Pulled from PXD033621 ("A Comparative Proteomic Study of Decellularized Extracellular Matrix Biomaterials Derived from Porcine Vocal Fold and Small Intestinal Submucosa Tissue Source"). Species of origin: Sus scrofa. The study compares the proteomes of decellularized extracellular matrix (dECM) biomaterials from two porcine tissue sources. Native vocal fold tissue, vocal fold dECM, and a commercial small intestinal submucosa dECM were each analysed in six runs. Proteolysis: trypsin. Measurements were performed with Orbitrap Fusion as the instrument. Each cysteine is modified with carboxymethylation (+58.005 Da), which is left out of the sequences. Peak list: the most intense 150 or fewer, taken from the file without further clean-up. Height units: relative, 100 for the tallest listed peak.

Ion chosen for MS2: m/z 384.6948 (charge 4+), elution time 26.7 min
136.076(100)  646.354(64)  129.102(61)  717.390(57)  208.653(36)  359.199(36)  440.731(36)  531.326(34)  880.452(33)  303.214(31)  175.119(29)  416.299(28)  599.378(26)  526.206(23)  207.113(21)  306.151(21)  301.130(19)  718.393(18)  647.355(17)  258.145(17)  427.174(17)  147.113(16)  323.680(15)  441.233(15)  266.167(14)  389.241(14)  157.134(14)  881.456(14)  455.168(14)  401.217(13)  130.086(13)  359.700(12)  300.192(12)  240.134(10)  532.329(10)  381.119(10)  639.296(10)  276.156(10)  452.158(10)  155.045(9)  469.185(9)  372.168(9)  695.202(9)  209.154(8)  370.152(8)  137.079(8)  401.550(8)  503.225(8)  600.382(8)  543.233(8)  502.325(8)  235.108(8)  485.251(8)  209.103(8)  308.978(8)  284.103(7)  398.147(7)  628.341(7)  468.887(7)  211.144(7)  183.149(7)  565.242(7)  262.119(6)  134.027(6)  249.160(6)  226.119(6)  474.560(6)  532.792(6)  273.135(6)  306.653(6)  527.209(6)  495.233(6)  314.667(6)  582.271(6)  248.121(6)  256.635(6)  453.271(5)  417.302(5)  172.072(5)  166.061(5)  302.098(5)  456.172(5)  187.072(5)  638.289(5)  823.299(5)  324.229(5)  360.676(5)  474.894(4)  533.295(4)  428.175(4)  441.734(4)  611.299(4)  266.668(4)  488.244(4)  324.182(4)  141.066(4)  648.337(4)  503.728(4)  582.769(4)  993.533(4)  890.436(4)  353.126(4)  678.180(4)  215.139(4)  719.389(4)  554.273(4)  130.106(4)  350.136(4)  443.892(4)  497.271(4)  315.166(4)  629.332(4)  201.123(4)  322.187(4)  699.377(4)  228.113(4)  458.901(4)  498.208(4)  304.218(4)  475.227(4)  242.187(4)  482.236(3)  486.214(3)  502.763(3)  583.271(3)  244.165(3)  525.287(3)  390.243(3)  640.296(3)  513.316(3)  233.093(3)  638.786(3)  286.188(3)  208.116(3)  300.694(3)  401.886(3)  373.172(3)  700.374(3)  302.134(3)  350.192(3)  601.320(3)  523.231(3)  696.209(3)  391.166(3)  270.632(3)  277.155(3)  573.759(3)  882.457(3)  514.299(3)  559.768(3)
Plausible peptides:
* GNYHAIYADDLKR	99%
Mods: none
Formula: C68H102N20O21
Precursor error: -1.8 ppm
Share of listed intensity explained: 62%
Cleavages seen: 11 of 12
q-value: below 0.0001
Organism: Sus scrofa
Measured neutral mass: 1534.750 Da
Order not fixed by the main ion series: G1-N2
Peak labels:
136.08  Y immonium
137.08  Y immonium M+1
155.05  b2-NH3
172.07  b2
175.12  y1
187.07  int. AD
207.11  int. YA-CO
208.12  int. YA-CO M+1
208.65  y3²⁺
209.10  int. HA
209.15  y3²⁺ M+1
235.11  int. YA
242.19  int. LK
249.16  int. IY-CO
266.17  y4²⁺
266.67  y4²⁺ M+1
273.14  int. YH-CO
277.16  int. IY
286.19  y2-NH3
301.13  int. YH
302.10  int. ADD
302.13  int. YH M+1
303.21  y2
304.22  y2 M+1
322.19  int. HAI
323.68  y5²⁺
324.18  y5²⁺ M+1
350.14  int. YAD
350.19  y6-H2O²⁺
359.20  y6²⁺
359.70  y6²⁺ M+1
372.17  int. YHA
373.17  int. YHA M+1
401.22  y10³⁺
401.55  y10³⁺ M+1
401.89  y10³⁺ M+2
416.30  y3
417.30  y3 M+1
440.73  y7²⁺
441.23  y7²⁺ M+1
441.73  y7²⁺ M+2
455.17  b4-NH3
456.17  b4-NH3 M+1
485.25  int. YHAI
486.21  int. NYHA
497.27  y8²⁺
503.23  b9²⁺
503.73  b9²⁺ M+1
513.32  y4-H2O
514.30  y4-NH3
526.21  b5-NH3
527.21  b5-NH3 M+1
531.33  y4
532.33  y4 M+1
532.79  y9²⁺
533.30  y9²⁺ M+1
543.23  b5
601.32  y10²⁺
628.34  y5-H2O
629.33  y5-NH3
639.30  b6-NH3
640.30  b6-NH3 M+1
646.35  y5
647.36  y5 M+1
699.38  y6-H2O
717.39  y6
718.39  y6 M+1
880.45  y7
881.46  y7 M+1
882.46  y7 M+2
993.53  y8